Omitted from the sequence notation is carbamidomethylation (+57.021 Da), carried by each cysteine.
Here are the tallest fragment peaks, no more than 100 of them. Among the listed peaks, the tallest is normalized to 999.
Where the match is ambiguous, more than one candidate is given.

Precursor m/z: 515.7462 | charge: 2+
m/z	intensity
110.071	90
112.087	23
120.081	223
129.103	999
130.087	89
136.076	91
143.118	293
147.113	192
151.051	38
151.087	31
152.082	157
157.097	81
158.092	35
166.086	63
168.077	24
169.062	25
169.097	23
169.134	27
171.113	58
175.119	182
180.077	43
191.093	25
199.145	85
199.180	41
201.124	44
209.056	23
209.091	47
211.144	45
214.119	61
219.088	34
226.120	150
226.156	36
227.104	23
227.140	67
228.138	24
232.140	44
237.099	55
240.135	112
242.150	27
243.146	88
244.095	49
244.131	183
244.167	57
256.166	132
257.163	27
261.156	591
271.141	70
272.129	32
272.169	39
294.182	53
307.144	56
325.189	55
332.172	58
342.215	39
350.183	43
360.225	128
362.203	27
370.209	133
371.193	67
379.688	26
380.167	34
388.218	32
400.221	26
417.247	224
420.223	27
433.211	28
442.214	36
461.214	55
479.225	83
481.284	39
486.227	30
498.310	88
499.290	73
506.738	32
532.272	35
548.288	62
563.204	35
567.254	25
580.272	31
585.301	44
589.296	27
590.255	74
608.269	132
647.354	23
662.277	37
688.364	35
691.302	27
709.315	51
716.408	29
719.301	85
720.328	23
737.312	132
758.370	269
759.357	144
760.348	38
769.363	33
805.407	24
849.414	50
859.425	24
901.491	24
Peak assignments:
166.086 y1 +F
294.182 y2 +K
180.077 b1 +(+42.01)-H
237.099 b2 +G
350.183 b3 +L
479.225 b4 +E
608.269 b5 +E
737.312 b6 +E
433.211 b7(2+) +K
219.088 b2-H2O
332.172 b3-H2O
461.214 b4-H2O
590.255 b5-H2O
719.301 b6-H2O
152.082 a1
580.272 a5
709.315 a6
506.738 parent-H2O(2+)
110.071 imm(H)
120.081 imm(F)
Ranking:
  (+42.01)-HGLEEEKF (confidence 70%)

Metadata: Sample species: Bombyx mori. Conditions of this sample: material: whole animal; time: pupa, day 3 post-pupation; stage: pupa. The proteins were cleaved with trypsin. These are HCD spectra acquired on Orbitrap Exploris 480.